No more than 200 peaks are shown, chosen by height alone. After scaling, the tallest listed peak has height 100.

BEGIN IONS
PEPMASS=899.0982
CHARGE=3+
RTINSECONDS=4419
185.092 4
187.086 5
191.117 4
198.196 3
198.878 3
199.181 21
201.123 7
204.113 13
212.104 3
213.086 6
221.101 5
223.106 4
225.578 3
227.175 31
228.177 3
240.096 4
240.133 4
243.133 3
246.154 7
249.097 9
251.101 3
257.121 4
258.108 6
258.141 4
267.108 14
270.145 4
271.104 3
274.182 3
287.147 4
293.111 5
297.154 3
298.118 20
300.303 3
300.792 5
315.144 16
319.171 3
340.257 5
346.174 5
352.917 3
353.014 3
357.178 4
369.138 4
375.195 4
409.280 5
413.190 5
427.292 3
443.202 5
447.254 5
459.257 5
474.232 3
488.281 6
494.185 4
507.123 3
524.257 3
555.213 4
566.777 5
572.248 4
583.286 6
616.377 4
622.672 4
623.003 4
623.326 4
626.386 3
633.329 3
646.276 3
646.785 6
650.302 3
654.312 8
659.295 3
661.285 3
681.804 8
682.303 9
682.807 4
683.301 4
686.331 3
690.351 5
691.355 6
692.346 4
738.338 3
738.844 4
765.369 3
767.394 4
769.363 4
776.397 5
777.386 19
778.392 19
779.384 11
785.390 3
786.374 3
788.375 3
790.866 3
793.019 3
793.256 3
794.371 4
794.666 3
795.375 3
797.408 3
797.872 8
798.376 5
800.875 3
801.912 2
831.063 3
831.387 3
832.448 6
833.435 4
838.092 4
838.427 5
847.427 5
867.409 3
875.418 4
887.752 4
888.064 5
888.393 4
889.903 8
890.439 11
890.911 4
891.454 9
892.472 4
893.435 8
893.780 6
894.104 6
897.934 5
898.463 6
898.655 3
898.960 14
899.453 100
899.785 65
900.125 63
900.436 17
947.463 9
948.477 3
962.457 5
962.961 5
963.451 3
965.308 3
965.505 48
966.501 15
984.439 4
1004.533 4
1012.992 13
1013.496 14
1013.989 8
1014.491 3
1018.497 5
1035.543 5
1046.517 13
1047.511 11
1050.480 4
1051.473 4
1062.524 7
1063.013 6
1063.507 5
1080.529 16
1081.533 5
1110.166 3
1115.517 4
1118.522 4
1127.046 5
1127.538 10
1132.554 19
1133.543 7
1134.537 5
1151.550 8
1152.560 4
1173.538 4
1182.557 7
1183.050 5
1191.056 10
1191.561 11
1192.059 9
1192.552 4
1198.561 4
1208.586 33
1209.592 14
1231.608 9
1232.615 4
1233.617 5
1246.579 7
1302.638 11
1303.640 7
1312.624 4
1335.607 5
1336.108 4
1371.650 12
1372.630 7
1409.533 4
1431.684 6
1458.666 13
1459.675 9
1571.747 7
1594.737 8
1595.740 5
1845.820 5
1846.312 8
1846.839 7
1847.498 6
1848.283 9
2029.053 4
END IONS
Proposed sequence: WQQEVTETVYEAVNADTDKIEAR
Confidence in the match: very high
Alternative assignments: none found
Elemental formula: C116H179N31O43
Precursor mass error: -1.7 ppm
Bonds covered: 18 of 22
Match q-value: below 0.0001
Neutral mass: 2694.273 Da
Peak identities: y2 = 246.154, y3 = 375.195, y4 = 488.281, y5 = 616.377, y7 = 832.448, y8 = 947.463, y8²⁺ = 474.232, y9 = 1018.497, y10 = 1132.554, y10²⁺ = 566.777, y11 = 1231.608, y12 = 1302.638, y13 = 1431.684, y14 = 1594.737, y14²⁺ = 797.872, y15²⁺ = 847.427, y17²⁺ = 962.457, y18²⁺ = 1012.992, y19²⁺ = 1062.524, y20²⁺ = 1127.046, y21²⁺ = 1191.056, b2 = 315.144, b3 = 443.202, b4 = 572.248, y10-NH3 = 1115.517, y20-NH3²⁺ = 1118.522, y21-NH3²⁺ = 1182.557, b2-NH3 = 298.118, b4-NH3 = 555.213, b8-H2O = 984.439, b10-H2O = 1246.579, b16-H2O = 1845.820, b16-NH3 = 1846.839, a2 = 287.147, prec-NH3³⁺ = 893.435, internal-QEV = 357.178, y14²⁺ iso1 = 798.376, y17²⁺ iso1 = 962.961, y18²⁺ iso1 = 1013.496, y18²⁺ iso2 = 1013.989, y18²⁺ iso3 = 1014.491, y20²⁺ iso1 = 1127.538, y21-NH3²⁺ iso1 = 1183.050, y21²⁺ iso1 = 1191.561, y21²⁺ iso2 = 1192.059, y21²⁺ iso3 = 1192.552, y11 iso1 = 1232.615, y11 iso2 = 1233.617, y12 iso1 = 1303.640, y14 iso1 = 1595.740

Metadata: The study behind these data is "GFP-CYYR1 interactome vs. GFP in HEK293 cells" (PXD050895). The sample is from Homo sapiens. Conditions of this sample: strain: HEK293; material: cell lysate; extract: GFP-Trap affinity pull-down. Enzymatic digestion was performed using trypsin. The fragmentation method was HCD, and the measurements were made on Q Exactive HF-X.